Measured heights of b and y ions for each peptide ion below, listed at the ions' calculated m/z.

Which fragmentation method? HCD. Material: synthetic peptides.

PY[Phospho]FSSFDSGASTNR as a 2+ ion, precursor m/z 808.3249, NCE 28
175.119: 10 [y1] / 341.090: 100 [b2] / 477.242: 12 [y4] / 488.158: 38 [b3] /
548.279: 6 [y5] / 575.190: 31 [b4] / 605.300: 18 [y6] / 662.222: 8 [b5] /
692.332: 49 [y7] / 807.359: 32 [y8] / 924.318: 11 [b7] / 954.428: 32 [y9] /
1041.460: 31 [y10] / 1128.492: 44 [y11] / 1275.560: 72 [y12] / 1518.590: 17 [y13]

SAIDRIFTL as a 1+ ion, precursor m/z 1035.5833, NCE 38
159.076: 32 [b2] / 233.150: 15 [y2] / 272.160: 44 [b3] / 380.218: 5 [y3] /
387.187: 33 [b4] / 543.289: 100 [b5] / 649.403: 94 [y5] / 656.373: 9 [b6] /
764.430: 11 [y6] / 803.441: 13 [b7] / 904.489: 17 [b8]

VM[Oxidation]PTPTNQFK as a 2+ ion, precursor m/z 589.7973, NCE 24
247.111: 30 [b2] / 367.695: 1 [y6^2] / 445.212: 2 [b4] / 466.745: 23 [y8^2] /
540.263: 7 [y9^2] / 734.383: 13 [y6] / 835.431: 1 [y7] / 932.484: 100 [y8]

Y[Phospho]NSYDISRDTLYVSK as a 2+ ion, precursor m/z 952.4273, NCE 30
147.113: 33 [y1] / 234.145: 100 [y2] / 333.213: 43 [y3] / 358.080: 34 [b2] /
445.112: 8 [b3] / 496.277: 33 [y4] / 591.330: 10 [y10^2] / 648.251: 8 [b10^2] /
773.891: 9 [y13^2] / 1068.568: 28 [y9] / 1181.652: 11 [y10] / 1194.446: 13 [b9] /
1295.494: 22 [b10] / 1571.641: 39 [b12] / 1670.710: 12 [b13]

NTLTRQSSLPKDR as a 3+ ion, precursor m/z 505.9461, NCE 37
175.119: 38 [y1] / 216.098: 13 [b2] / 258.150: 37 [y4^2] / 290.146: 7 [y2] /
314.692: 2 [y5^2] / 329.182: 1 [b3] / 358.208: 3 [y6^2] / 401.214: 2 [b7^2] /
418.241: 14 [y3] / 515.294: 100 [y4] / 543.804: 6 [y9^2] / 586.331: 6 [b5] /
594.328: 40 [y10^2] / 628.378: 8 [y5] / 650.870: 65 [y11^2] / 701.394: 22 [y12^2] /
715.410: 7 [y6] / 801.421: 2 [b7] / 802.442: 6 [y7] / 888.453: 8 [b8] /
930.500: 4 [y8] / 1001.537: 2 [b9]

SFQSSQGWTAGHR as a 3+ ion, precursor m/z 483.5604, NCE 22
175.119: 2 [y1] / 220.622: 1 [y4^2] / 235.108: 29 [b2] / 271.146: 4 [y5^2] /
363.166: 7 [b3] / 369.199: 6 [y3] / 392.696: 4 [y7^2] / 440.236: 8 [y4] /
450.198: 2 [b4] / 456.725: 4 [y8^2] / 500.241: 11 [y9^2] / 541.284: 14 [y5] /
543.757: 66 [y10^2] / 607.787: 100 [y11^2] / 681.321: 3 [y12^2] / 722.310: 2 [b7] /
727.363: 3 [y6] / 784.385: 6 [y7] / 999.476: 1 [y9]

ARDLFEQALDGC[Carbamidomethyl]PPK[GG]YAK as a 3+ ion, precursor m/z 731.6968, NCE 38
147.113: 20 [y1] / 218.150: 5 [y2] / 228.146: 2 [b2] / 343.172: 7 [b3] /
360.706: 4 [y5^2] / 366.687: 5 [b6^2] / 381.213: 8 [y3] / 409.232: 14 [y6^2] /
430.717: 5 [b7^2] / 456.257: 15 [b4] / 466.235: 6 [b8^2] / 603.325: 40 [b5] /
623.351: 11 [y4] / 720.404: 41 [y5] / 732.367: 56 [b6] / 817.457: 100 [y6] /
860.426: 41 [b7] / 931.463: 35 [b8] / 977.487: 5 [y7] / 1034.509: 12 [y8] /
1044.547: 4 [b9] / 1149.536: 9 [y9] / 1159.574: 13 [b10] / 1216.596: 8 [b11]

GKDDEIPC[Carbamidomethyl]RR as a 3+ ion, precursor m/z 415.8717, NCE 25
175.119: 1 [y1] / 186.124: 8 [b2] / 294.655: 3 [y4^2] / 301.151: 1 [b3] /
351.197: 11 [y5^2] / 415.719: 13 [y6^2] / 473.232: 17 [y7^2] / 530.746: 100 [y8^2] /
545.220: 2 [b5] / 588.303: 1 [y4]

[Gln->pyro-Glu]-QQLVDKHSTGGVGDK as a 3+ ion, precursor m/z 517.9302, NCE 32
147.113: 27 [y1] / 240.098: 77 [b2] / 262.140: 6 [y2] / 319.161: 23 [y3] /
353.182: 84 [b3] / 416.719: 26 [b7^2] / 418.230: 6 [y4] / 429.209: 43 [y9^2] /
452.250: 18 [b4] / 460.235: 10 [b8^2] / 475.251: 21 [y5] / 493.257: 38 [y10^2] /
532.273: 38 [y6] / 550.770: 100 [y11^2] / 567.781: 6 [b11^2] / 600.304: 86 [y12^2] /
633.320: 28 [y7] / 656.846: 49 [y13^2] / 703.339: 25 [b14^2] / 720.352: 57 [y8] /
857.411: 34 [y9]

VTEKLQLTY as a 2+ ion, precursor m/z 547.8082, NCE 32
182.081: 100 [y1] / 201.123: 33 [b2] / 283.129: 72 [y2] / 330.166: 3 [b3] /
350.205: 9 [b6^2] / 396.213: 3 [y3] / 406.747: 3 [b7^2] / 457.271: 6 [b8^2] /
458.261: 5 [b4] / 524.271: 3 [y4] / 571.345: 11 [b5] / 637.356: 1 [y5] /
699.404: 21 [b6] / 765.451: 5 [y6] / 812.488: 16 [b7] / 894.493: 9 [y7] /
913.535: 4 [b8] / 995.541: 9 [y8]